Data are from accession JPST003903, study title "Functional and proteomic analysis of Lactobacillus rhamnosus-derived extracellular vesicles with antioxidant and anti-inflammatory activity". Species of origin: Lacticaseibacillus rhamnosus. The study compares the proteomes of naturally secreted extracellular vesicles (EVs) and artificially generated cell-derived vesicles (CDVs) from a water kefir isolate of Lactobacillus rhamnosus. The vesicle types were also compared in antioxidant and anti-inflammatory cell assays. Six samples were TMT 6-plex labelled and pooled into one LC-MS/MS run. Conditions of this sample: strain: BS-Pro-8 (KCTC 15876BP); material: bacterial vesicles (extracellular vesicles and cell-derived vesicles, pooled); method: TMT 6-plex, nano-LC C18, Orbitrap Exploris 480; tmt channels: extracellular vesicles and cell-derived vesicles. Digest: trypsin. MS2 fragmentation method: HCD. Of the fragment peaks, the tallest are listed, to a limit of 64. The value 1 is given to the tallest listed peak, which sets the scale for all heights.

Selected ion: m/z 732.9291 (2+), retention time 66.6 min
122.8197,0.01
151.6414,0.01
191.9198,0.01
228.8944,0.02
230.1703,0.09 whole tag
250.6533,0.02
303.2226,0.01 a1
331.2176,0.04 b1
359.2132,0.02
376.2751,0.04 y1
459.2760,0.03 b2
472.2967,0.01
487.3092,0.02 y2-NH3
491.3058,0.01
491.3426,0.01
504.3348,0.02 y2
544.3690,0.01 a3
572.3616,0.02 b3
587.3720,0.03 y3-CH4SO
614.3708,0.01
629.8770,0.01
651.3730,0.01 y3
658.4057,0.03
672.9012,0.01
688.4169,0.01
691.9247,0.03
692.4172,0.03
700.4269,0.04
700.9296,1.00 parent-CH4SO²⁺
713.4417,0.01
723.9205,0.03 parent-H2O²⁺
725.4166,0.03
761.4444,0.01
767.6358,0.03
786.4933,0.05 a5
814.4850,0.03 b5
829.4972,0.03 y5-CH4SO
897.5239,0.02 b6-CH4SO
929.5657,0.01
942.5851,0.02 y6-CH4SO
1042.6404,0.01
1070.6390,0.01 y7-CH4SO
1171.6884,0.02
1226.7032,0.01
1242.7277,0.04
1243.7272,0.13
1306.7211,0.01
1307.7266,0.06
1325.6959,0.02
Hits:
* (tmt)-TQIEIM(ox)QK(tmt)	high
PTMs: a TMT 6/10/11-plex tag on the N-terminus, oxidation on M6 and a TMT 6/10/11-plex tag on K8
Molecular formula: C58[13C]8H115N13[15N]2O19S
Calculated monoisotopic mass: 1463.8423 Da
Precursor error: +0.9 ppm
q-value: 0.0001
Observed mass: 1463.844 Da
Order not fixed by the main ion series: E4-I5